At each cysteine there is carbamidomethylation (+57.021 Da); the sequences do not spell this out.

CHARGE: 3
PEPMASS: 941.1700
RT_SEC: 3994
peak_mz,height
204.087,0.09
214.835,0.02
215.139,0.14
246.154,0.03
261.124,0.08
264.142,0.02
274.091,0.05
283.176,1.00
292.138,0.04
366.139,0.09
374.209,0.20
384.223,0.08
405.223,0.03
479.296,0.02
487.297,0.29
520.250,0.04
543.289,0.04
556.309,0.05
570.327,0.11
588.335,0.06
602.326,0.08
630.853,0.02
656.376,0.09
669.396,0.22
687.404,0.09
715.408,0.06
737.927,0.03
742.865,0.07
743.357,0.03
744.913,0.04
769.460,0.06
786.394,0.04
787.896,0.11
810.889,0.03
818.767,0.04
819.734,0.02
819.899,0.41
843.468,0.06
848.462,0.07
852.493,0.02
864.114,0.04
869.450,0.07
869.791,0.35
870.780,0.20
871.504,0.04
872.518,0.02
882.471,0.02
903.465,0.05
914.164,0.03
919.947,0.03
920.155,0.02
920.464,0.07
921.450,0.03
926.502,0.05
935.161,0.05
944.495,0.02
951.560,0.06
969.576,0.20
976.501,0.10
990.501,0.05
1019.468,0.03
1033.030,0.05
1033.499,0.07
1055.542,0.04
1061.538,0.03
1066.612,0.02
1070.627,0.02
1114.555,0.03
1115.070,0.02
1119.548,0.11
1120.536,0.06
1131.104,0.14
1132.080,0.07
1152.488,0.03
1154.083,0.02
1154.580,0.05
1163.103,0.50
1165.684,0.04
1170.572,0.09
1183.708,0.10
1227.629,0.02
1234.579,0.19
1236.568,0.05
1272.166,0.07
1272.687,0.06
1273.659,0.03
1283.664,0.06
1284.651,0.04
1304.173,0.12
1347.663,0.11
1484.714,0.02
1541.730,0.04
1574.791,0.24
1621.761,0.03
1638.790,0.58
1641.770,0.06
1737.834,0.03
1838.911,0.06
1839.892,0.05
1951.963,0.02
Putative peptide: ITPGKPYILTVPGHLDEM[Oxidation]QLDIQAR, 0.99
Elemental formula: C126H205N33O38S; Error: +1.3 ppm; Share of listed intensity explained: 75%; Bond coverage: 20 of 24; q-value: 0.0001; Residues the ladder does not order: I1-T2, P3-K5, A24-R25
Fragment annotation:
215.14	b2
246.15	y2
261.12	PY internal
283.18	PGK internal
292.14	PGH internal
374.21	y3
384.22	TPGK internal
405.22	PGHL internal
479.30	b5-H2O
487.30	y4
520.25	PGHLD internal
543.29	PGKPY internal
588.34	PYILT internal
602.33	y5
656.38	PGKPYI internal
669.40	b13 2+
687.40	PYILTV internal
715.41	y6
737.93	b14 2+
742.87	y12 2+
787.90	y14-CH4SO 2+
810.89	y14-H2O 2+
819.90	y14 2+
843.47	y7
852.49	b8-H2O
869.45	y15 2+
869.79	y23 3+
919.95	y16 2+
926.50	y8-CH4SO
935.16	precursor-H2O 3+
944.50	y17-CH4SO 2+
976.50	y17 2+
990.50	y8
1033.03	y18 2+
1055.54	y9-CH4SO
1066.61	b10-H2O
1114.56	y19 2+
1119.55	y9
1131.10	y20-CH4SO 2+
1154.08	y20-H2O 2+
1154.58	y20-NH3 2+
1163.10	y20 2+
1165.68	b11-H2O
1170.57	y10-CH4SO
1183.71	b11
1234.58	y10
1283.66	y11-CH4SO
1304.17	y23 2+
1347.66	y11
1484.71	y12
1541.73	y13
1574.79	y14-CH4SO
1621.76	y14-NH3
1638.79	y14
1737.83	y15
1838.91	y16
1951.96	y17

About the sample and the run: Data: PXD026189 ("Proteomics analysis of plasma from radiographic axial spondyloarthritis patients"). This sample is of Homo sapiens origin. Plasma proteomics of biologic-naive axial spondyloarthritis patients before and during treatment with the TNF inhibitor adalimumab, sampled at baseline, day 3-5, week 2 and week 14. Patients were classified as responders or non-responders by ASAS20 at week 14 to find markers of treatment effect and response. Experimental condition: material: depleted plasma; treatment: adalimumab; clinical group: axial spondyloarthritis, non-responder. The proteins had been digested by trypsin. Data acquired on Q Exactive HF.